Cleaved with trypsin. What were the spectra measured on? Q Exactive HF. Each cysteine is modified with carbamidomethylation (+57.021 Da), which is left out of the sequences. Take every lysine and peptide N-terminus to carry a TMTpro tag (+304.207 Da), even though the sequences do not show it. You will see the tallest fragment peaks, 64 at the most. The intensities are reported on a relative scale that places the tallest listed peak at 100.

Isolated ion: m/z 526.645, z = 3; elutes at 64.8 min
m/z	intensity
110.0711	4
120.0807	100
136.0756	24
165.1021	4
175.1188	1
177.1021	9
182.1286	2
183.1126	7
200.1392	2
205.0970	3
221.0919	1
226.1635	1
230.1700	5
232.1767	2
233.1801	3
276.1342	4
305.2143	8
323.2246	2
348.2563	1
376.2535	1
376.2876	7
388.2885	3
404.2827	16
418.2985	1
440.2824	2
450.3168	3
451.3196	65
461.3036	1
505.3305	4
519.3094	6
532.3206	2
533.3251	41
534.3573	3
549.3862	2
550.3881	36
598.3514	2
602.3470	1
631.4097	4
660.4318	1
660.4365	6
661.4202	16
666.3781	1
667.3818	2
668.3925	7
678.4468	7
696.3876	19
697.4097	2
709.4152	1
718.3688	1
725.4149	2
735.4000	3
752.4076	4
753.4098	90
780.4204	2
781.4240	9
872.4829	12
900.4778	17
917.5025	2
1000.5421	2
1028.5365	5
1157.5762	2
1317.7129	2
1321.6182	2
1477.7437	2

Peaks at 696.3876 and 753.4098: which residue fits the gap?
Peak-to-peak difference 57.0222; matches glycine (G), residue mass 57.0215.

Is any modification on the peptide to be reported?
Negative.

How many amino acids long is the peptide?
It has 8 residues.

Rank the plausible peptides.
VEYGFQVK
Probability: 99%

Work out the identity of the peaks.
y(1) (451.3196); y(1)²⁺ (226.1635); y(2) (550.3881); y(3) (678.4468); b(1) (404.2827); b(2) (533.3251); b(3) (696.3876); b(4) (753.4098); b(5) (900.4778); b(6) (1028.5365); y(3)-H2O (660.4365); y(3)-NH3 (661.4202); b(4)-H2O (735.4000); a(1) (376.2876); a(2) (505.3305); a(3) (668.3925); a(4) (725.4149); a(5) (872.4829); a(6) (1000.5421); GF-CO internal (177.1021); GF internal (205.0970); YG internal (221.0919); FQ internal (276.1342); imm(F) (120.0807); imm(Y) (136.0756); intact tag (305.2143)

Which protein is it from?
Complement C4 (C4, P08649), residues 1616 to 1623 (not unique: other genes encoding it, 3).

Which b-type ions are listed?
b1, b2, b3, b4, b5 and b6.

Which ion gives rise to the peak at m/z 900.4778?
m/z 900.4778 is b(5): the first 5 residues (VEYGF), charge 1+.